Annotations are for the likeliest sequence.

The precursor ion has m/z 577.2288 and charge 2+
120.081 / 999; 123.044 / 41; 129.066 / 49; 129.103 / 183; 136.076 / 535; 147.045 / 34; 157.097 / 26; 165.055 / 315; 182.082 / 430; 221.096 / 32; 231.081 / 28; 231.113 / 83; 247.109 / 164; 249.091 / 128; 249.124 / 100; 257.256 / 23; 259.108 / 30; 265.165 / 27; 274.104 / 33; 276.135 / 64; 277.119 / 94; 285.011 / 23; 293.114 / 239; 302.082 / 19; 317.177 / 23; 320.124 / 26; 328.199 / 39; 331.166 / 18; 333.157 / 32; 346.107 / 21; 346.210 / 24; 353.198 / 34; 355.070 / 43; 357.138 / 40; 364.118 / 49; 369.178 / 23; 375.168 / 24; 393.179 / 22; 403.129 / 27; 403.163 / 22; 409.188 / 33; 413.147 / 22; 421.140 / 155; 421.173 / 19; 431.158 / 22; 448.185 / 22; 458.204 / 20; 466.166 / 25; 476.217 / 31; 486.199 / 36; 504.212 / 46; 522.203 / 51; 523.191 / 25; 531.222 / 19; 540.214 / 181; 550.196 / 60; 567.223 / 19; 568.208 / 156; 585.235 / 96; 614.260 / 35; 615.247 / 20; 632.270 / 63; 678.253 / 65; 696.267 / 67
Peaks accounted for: {"182.082": "y1 +Y", "249.091": "b2 +M[Oxidation]T", "364.118": "b3 +D", "421.140": "b4 +G", "568.208": "b5 +F", "696.267": "b6 +Q", "293.114": "y2-H2O", "231.081": "b2-H2O", "346.107": "b3-H2O", "403.129": "b4-H2O", "504.212": "b5-CH4SO", "550.196": "b5-H2O", "632.270": "b6-CH4SO", "678.253": "b6-H2O", "221.096": "a2", "540.214": "a5", "249.124": "internal-FE-CO", "259.108": "internal-FE-H2O", "274.104": "internal-TDG", "276.135": "internal-FQ", "277.119": "internal-FE", "320.124": "internal-DGF", "333.157": "internal-GFQ", "421.173": "internal-TDGF", "448.185": "internal-DGFQ", "120.081": "immonium F", "136.076": "immonium Y"}
Candidate: M[Oxidation]TDGFQFEY
Assignment confidence: confident
Could also be: none found
Chemical formula: C52H68N10O18S; Calculated monoisotopic mass: 1152.4434 Da; Mass error: -0.3 ppm; Protein's organism: Homo sapiens; Measured neutral mass: 1152.443 Da

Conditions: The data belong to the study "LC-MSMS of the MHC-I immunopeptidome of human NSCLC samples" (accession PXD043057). organism=Homo sapiens. Sample details: material: lung tumor tissue; clinical group: non-small cell lung carcinoma; extract: MHC class I immunoprecipitation (W6/32), eluted peptides. A protease was not used on the sample before the peptides were measured. What were the spectra measured on? orbitrap.